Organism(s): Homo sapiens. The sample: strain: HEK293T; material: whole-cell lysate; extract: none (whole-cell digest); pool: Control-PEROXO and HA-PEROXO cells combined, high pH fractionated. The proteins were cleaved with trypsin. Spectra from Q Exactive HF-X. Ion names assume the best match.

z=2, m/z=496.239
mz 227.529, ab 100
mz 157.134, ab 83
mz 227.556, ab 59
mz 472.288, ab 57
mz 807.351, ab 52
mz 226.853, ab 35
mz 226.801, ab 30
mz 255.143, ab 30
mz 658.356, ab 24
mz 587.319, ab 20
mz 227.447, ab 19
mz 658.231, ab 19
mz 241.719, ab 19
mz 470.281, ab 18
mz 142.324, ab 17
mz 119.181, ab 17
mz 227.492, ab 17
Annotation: 472.288 [y4], 587.319 [y5 +D], 658.356 [y6 +A], 807.351 [y7 +C[+45.9877]], 255.143 [y2-NH3], 157.134 [a2]
Leading candidate: ALC[+45.9877]ADLSPR
How sure: 0.99
Not ruled out: -
Modifications: methylthio (MMTS) blocking on C3
Elemental formula: C40H70N12O13S2
Calculated mass: 990.4627 Da
Backbone bonds with an ion: 4 of 8
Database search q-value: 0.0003
Species: Homo sapiens
Precursor neutral mass: 990.463 Da